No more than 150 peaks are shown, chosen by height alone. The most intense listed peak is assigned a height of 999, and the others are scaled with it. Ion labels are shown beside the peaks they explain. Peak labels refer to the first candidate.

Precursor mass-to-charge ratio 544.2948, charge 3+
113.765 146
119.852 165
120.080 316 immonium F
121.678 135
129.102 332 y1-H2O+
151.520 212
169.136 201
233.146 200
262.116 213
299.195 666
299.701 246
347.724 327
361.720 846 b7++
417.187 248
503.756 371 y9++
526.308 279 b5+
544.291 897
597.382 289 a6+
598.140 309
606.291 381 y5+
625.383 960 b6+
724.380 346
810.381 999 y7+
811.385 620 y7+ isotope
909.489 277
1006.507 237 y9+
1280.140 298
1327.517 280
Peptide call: LAARNVPVGFGESWK (0.90)
Elemental formula: C75H115N21O20
Bond coverage: 5 of 14
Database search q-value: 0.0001
Protein match: Uracil-DNA glycosylase (UNG, P13051)
Protein positions: 85-99
Organism: Homo sapiens
Stretches of unproven order: L1-N5, G9-F10, G11-K15

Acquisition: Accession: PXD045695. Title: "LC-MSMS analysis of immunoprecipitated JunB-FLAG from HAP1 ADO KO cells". The biological source of the sample is Homo sapiens. For digestion, trypsin was used. Precursors were fragmented using HCD; instrument: Orbitrap Eclipse.